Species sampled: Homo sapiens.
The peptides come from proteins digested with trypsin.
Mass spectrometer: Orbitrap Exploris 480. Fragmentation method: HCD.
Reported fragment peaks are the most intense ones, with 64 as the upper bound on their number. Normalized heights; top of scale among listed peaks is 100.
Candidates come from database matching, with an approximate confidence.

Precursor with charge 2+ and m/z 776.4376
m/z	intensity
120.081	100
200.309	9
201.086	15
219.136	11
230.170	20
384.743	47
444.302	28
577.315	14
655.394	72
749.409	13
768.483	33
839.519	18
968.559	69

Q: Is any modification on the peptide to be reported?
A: Yes, record a TMT 6/10/11-plex tag on the N-terminus.

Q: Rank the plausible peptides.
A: [+229.1629]-ITPNLAEFAFSL
Match probability: 0.99

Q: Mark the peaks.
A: imm F (120.081); b4 (655.394); b7 (968.559); b5 (768.483); b2 (444.302); cleaved tag (230.170); b6 (839.519); AE internal (201.086); y2 (219.136)

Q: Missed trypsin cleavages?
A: Zero missed sites.